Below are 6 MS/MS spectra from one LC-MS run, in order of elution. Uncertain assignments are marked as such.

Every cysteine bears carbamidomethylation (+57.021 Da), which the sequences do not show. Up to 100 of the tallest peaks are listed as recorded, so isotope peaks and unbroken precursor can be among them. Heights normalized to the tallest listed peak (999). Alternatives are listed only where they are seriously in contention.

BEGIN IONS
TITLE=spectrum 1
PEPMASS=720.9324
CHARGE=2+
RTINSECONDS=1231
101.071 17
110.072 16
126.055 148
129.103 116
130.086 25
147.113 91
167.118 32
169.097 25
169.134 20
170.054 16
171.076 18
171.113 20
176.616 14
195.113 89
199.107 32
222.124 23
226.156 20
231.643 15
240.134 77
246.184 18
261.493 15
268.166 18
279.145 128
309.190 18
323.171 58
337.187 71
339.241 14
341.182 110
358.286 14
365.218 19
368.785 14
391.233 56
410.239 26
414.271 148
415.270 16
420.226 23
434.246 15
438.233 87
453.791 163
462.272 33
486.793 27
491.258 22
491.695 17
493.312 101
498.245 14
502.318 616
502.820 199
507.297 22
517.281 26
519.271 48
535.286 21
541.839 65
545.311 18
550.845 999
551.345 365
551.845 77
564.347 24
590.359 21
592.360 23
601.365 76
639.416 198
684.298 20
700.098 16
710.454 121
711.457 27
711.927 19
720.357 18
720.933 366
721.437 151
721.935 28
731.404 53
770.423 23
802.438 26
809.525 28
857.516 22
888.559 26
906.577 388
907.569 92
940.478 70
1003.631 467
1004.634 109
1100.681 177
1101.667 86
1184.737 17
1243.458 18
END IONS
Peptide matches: {"[-17.0265]-QKTPPPVAPKPAVK": "99%"}
Protein match: Synaptopodin-2 (SYNPO2, Q9UMS6)
Species: Homo sapiens
Measured neutral mass: 1439.850 Da
Explained peaks: 101.071: Q immonium, 129.103: y1-H2O, 130.086: y1-NH3, 147.113: y1, 167.118: internal-PP-CO, 169.097: internal-AP, 171.113: internal-VA, 195.113: internal-PP, 199.107: internal-TP, 222.124: b2-H2O, 226.156: internal-PK, 240.134: b2, 246.184: y2, 268.166: internal-PVA, 323.171: b3-H2O, 341.182: b3, 365.218: internal-PPVA, 391.233: internal-PPPV, 410.239: a4, 414.271: y4, 420.226: b4-H2O, 438.233: b4, 453.791: y9^2, 462.272: internal-PPPVA, 493.312: internal-PVAPK, 502.318: y10^2, 502.820: y10^2 M+1, 517.281: b5-H2O, 535.286: b5, 550.845: y11^2, 551.345: y11^2 M+1, 551.845: y11^2 M+2, 592.360: y12-H2O^2, 601.365: y12^2, 639.416: y6, 710.454: y7, 711.457: y7 M+1, 711.927: parent-H2O^2, 720.933: parent^2, 721.437: parent^2 M+1, 721.935: parent^2 M+2, 731.404: b7, 802.438: b8, 809.525: y8, 906.577: y9, 1003.631: y10, 1004.634: y10 M+1, 1100.681: y11

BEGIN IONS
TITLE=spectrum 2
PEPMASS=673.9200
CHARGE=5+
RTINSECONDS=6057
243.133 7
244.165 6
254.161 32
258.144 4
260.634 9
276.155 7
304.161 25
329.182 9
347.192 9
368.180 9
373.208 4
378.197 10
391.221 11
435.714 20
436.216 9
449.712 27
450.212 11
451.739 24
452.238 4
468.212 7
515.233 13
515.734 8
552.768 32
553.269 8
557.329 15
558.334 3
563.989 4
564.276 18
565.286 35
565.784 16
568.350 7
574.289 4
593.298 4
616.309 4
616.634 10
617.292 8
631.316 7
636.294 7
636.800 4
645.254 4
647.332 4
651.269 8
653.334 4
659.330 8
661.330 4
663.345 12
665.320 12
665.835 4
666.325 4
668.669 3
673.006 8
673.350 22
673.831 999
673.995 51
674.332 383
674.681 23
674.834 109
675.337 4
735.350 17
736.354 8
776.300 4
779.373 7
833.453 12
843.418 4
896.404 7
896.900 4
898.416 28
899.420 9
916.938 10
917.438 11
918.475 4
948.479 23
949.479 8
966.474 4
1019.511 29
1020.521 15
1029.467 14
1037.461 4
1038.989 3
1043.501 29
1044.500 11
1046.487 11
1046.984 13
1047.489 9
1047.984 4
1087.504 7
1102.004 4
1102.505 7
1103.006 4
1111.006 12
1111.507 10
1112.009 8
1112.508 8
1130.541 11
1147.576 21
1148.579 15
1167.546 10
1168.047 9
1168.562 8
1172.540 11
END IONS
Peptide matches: {"[+43.0058]-PWDDETDMAKLEECVRSIQADGLVWGSSK": "90%"}
Protein match: Elongation factor 1-beta (EEF1B2, P24534)
Species: Homo sapiens
Measured neutral mass: 3364.564 Da
Explained peaks: 329.182: internal-SIQ, 378.197: y4, 564.276: y5, 565.286: y11-H2O^2, 565.784: y11-H2O^2 M+1, 574.289: y11^2, 631.316: y17^3, 663.345: y6, 665.835: y13-NH3^2, 833.453: y8, 948.479: y9, 949.479: y9 M+1, 1019.511: y10, 1020.521: y10 M+1, 1130.541: y11-NH3, 1147.576: y11, 1148.579: y11 M+1

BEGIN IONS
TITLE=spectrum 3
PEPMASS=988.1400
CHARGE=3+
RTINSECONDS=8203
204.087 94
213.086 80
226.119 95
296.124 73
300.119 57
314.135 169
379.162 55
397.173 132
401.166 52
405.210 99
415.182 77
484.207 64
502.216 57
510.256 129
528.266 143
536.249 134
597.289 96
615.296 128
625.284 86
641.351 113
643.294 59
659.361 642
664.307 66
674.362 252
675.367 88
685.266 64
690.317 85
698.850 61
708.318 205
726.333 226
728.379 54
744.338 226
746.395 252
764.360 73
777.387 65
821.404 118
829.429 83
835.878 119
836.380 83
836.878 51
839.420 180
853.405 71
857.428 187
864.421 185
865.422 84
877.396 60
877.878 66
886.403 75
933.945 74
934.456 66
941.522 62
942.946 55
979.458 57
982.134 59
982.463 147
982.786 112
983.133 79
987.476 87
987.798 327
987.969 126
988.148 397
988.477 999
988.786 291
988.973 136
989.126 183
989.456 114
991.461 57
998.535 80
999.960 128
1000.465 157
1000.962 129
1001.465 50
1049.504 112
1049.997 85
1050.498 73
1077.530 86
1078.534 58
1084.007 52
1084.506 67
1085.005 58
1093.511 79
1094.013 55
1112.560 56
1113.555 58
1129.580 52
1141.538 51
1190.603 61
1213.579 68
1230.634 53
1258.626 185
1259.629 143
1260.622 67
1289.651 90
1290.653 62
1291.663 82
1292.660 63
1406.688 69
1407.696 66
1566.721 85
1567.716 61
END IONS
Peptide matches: {"RQIFEPGLGMEHCDTLNVSLQMGSNK at M+1": "90%"}
Protein match: Calponin-1 (CNN1, P51911)
Species: Homo sapiens
Measured neutral mass: 2961.398 Da (M+1 peak)
Explained peaks: 405.210: y4, 536.249: y5, 664.307: y6, 674.362: b5, 675.367: b5 M+1, 777.387: y7, 835.878: b14^2, 836.380: b14^2 M+1, 836.878: b14^2 M+2, 864.421: y8, 865.422: y8 M+1, 877.396: b15-H2O^2, 877.878: b15-NH3^2, 886.403: b15^2, 933.945: b16-H2O^2, 941.522: b8, 942.946: b16^2, 987.798: parent^3, 991.461: b17-NH3^2, 998.535: b9, 999.960: b17^2, 1000.465: b17^2 M+1, 1000.962: b17^2 M+2, 1001.465: b17^2 M+3, 1049.504: b18^2, 1049.997: b18^2 M+1, 1050.498: b18^2 M+2, 1077.530: y10, 1078.534: y10 M+1, 1084.007: b19-H2O^2, 1084.506: b19-H2O^2 M+1, 1085.005: b19-H2O^2 M+2, 1112.560: b10-NH3, 1113.555: b10-NH3 M+1, 1129.580: b10, 1190.603: y11, 1213.579: b21^2, 1230.634: a11, 1258.626: b11, 1259.629: b11 M+1, 1260.622: b11 M+2, 1291.663: y12, 1292.660: y12 M+1, 1406.688: y13, 1407.696: y13 M+1, 1566.721: y14, 1567.716: y14 M+1

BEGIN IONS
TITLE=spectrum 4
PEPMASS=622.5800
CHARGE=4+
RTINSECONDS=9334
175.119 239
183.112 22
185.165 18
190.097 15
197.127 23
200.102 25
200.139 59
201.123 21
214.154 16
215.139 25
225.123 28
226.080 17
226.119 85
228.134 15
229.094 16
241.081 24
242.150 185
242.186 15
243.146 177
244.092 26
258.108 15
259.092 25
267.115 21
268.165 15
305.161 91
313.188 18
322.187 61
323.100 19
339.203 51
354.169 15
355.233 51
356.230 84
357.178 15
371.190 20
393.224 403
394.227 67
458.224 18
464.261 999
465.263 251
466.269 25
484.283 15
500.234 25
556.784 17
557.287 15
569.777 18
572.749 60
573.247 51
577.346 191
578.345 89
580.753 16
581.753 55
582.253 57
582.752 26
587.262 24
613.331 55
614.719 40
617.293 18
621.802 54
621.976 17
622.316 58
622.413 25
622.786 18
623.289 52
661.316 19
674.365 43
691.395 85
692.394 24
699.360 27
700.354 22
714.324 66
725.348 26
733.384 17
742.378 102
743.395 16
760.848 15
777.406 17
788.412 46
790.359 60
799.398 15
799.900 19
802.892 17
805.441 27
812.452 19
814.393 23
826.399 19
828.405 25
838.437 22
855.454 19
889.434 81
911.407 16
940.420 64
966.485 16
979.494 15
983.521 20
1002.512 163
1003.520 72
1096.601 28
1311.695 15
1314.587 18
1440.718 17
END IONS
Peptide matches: {"[+43.0058]-AKLQEEIQLKEEAENNLAAFR": "90%"}
Protein match: Desmin (DES, P17661)
Species: Homo sapiens
Measured neutral mass: 2486.291 Da
Explained peaks: 175.119: y1, 200.139: internal-NL-CO, 214.154: internal-LQ-CO, 226.119: b2-NH3, 228.134: internal-NL, 229.094: internal-NN, 241.081: internal-EE-H2O, 242.150: internal-LQ, 242.186: internal-KL, 243.146: b2, 244.092: internal-EN, 258.108: internal-QE, 259.092: internal-EE, 305.161: y2-NH3, 322.187: y2, 339.203: b3-NH3, 355.233: internal-IQL, 356.230: b3, 371.190: internal-LQE, 393.224: y3, 394.227: y3 M+1, 458.224: internal-KEEA, 464.261: y4, 465.263: y4 M+1, 466.269: y4 M+2, 484.283: b4, 500.234: internal-LQEE, 577.346: y5, 578.345: y5 M+1, 613.331: b5, 674.365: y6-NH3, 691.395: y6, 692.394: y6 M+1, 725.348: b6-NH3, 733.384: b12-NH3^2, 742.378: b6, 777.406: b13^2, 788.412: y7-NH3, 805.441: y7, 838.437: b7-NH3, 855.454: b7, 966.485: b8-NH3, 983.521: b8, 1002.512: y17^2, 1096.601: b9

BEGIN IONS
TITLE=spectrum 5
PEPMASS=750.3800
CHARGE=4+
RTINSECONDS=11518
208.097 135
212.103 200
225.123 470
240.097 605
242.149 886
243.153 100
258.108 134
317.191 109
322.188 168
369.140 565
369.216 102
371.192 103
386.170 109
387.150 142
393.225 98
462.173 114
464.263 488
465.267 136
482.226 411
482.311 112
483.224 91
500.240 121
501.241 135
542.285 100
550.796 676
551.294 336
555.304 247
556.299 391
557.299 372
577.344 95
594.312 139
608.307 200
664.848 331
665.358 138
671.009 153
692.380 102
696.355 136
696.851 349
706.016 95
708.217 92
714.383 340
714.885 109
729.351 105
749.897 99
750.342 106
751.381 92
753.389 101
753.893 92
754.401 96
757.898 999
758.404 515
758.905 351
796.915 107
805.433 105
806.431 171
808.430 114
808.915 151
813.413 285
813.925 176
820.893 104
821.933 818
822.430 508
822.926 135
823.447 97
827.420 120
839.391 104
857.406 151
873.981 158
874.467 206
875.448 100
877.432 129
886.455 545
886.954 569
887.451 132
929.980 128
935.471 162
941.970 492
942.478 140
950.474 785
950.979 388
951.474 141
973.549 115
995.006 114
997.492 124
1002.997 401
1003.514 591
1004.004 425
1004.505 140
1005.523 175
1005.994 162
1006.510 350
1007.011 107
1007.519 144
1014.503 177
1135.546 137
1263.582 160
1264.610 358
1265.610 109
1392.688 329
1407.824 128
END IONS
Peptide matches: {"EQELQQTLQQEQSVLDQLRGEAEAAR at M+1": "90%"}
Protein match: Plectin (PLEC, Q15149)
Species: Homo sapiens
Measured neutral mass: 2997.491 Da (M+1 peak)
Explained peaks: 240.097: b2-H2O, 242.149: internal-LQ, 243.153: internal-LQ M+1, 258.108: b2, 317.191: y3, 369.140: b3-H2O, 371.192: internal-QEL, 387.150: b3, 482.226: b4-H2O, 500.240: b4, 501.241: b4 M+1, 542.285: y10-NH3^2, 550.796: y10^2, 551.294: y10^2 M+1, 608.307: y11^2, 664.848: y12^2, 714.383: y13^2, 714.885: y13^2 M+1, 757.898: y14^2, 758.404: y14^2 M+1, 758.905: y14^2 M+2, 813.413: y15-NH3^2, 821.933: y15^2, 822.430: y15^2 M+1, 822.926: y15^2 M+2, 839.391: b7-H2O, 857.406: b7, 877.432: y16-H2O^2, 886.455: y16^2, 886.954: y16^2 M+1, 887.451: y16^2 M+2, 941.970: y17-NH3^2, 942.478: y17-NH3^2 M+1, 950.474: y17^2, 950.979: y17^2 M+1, 951.474: y17^2 M+2, 1005.523: y18-H2O^2, 1005.994: y18-NH3^2, 1014.503: y18^2

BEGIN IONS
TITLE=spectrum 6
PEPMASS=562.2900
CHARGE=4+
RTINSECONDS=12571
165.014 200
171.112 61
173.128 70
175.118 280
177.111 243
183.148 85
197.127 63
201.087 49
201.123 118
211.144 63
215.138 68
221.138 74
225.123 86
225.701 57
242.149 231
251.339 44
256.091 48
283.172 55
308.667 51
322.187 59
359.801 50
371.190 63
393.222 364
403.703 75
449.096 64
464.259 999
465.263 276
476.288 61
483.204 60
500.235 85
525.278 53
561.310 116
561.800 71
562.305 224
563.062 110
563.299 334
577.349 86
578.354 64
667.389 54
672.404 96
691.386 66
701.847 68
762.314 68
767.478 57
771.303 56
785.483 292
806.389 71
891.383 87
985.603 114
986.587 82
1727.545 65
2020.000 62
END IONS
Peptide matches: {"LQEEIQLKEEAEN[+0.9840]NLAAFR": "40%", "LQEEIQLKEEAENNLAAFR at M+1": "30%", "LQEEIQ[+0.9840]LKEEAENNLAAFR": "25%"}
Protein match: Desmin (DES, P17661)
Species: Homo sapiens
Measured neutral mass: 2245.131 Da
Explained peaks for the leading candidate: 175.118: y1, 201.087: internal-EA, 225.123: b2-NH3, 242.149: b2, 322.187: y2, 371.190: b3, 393.222: y3, 464.259: y4, 465.263: y4 M+1, 483.204: b4-NH3, 500.235: b4, 577.349: y5, 578.354: y5 M+1, 691.386: y6

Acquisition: Taxonomy: Homo sapiens. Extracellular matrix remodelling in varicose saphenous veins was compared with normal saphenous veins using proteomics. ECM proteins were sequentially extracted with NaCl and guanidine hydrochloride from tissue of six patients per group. Recorded for this sample: material: saphenous vein tissue; clinical group: varicose vein; extract: 4 M guanidine hydrochloride extract. Digestion of the proteins employed trypsin. Precursor fragmentation: HCD.